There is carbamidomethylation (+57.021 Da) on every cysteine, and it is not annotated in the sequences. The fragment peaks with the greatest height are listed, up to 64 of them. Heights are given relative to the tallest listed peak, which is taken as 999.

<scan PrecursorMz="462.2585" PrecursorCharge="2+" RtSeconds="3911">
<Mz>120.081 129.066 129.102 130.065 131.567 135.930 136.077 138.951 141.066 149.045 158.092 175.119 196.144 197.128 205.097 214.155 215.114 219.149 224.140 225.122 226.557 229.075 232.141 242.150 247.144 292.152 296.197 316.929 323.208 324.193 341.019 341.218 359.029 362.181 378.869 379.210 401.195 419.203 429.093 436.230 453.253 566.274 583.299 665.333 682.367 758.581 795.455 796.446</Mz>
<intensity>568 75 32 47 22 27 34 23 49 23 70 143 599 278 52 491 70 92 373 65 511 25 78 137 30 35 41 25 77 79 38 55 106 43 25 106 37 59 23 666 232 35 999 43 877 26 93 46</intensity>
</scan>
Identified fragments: imm F (120.081), y1-NH3 (158.092), y1 (175.119), int FG (205.097), a2 (214.155), y2-NH3 (215.114), int VF-CO (219.149), b2-H2O (224.140), b2-NH3 (225.122), y2 (232.141), b2 (242.150), int VF (247.144), y5^2 (292.152), b3-H2O (323.208), b3-NH3 (324.193), b3 (341.218), y3-NH3 (362.181), y3 (379.210), y4-NH3 (419.203), y4 (436.230), precursor-H2O^2 (453.253), y5-NH3 (566.274), y5 (583.299), y6 (682.367), y7 (795.455)
Assignment: QLVFGFGR
ID confidence: 99%
Modifications: none; Mass error: -0.0 ppm; Matched intensity: 72%; Cleavages seen: 7 of 7; Measured neutral mass: 922.502 Da

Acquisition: Species of origin: Fomitopsis pinicola. enzyme=trypsin. The mass spectrometer was Orbitrap Exploris 480.